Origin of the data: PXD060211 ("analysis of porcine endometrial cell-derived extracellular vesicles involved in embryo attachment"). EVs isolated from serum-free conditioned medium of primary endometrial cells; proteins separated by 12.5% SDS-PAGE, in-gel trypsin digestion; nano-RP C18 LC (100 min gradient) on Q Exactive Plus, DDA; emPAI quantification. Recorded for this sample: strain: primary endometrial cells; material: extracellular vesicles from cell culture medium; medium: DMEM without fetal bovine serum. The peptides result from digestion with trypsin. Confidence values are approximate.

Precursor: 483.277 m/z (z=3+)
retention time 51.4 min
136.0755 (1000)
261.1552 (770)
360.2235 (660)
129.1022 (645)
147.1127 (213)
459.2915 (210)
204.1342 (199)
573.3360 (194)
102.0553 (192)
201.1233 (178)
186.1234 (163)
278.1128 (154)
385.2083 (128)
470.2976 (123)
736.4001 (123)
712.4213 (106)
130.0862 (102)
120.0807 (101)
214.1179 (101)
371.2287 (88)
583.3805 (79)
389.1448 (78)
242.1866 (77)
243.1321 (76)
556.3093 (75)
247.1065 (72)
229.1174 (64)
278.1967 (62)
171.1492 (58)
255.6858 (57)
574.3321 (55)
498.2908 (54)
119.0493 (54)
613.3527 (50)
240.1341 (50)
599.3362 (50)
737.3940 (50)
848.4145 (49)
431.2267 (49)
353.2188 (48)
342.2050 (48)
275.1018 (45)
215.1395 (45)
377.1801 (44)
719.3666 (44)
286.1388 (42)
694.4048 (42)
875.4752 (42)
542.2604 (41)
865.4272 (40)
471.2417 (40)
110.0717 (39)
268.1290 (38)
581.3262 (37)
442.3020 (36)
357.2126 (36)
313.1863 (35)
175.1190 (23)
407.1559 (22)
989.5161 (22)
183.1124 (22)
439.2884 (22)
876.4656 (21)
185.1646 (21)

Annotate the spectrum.
immonium Y	136.08
y3	261.16
y4	360.22
y1-H2O	129.10
y1	147.11
y5	459.29
y2	204.13
y6	573.34
immonium E	102.06
EV-CO internal	201.12
y2-H2O	186.12
YN internal	278.11
b4	470.30
y7	736.40
b6	712.42
y1-NH3	130.09
NV internal	214.12
b3	371.23
b5	583.38
EYN-H2O internal	389.14
b2	242.19
LE internal	243.13
y6-NH3	556.31
EV internal	229.12
y8-NH3	848.41
b3-H2O	353.22
LE-CO internal	215.14
YNV internal	377.18
y7-NH3	719.37
b6-H2O	694.40
b7	875.48
EVLE internal	471.24
a4	442.30
KEV internal	357.21
NVV internal	313.19
EYN internal	407.16
b8	989.52

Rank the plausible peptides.
LKEVLEYNVVGGK
Confidence in the match: 99%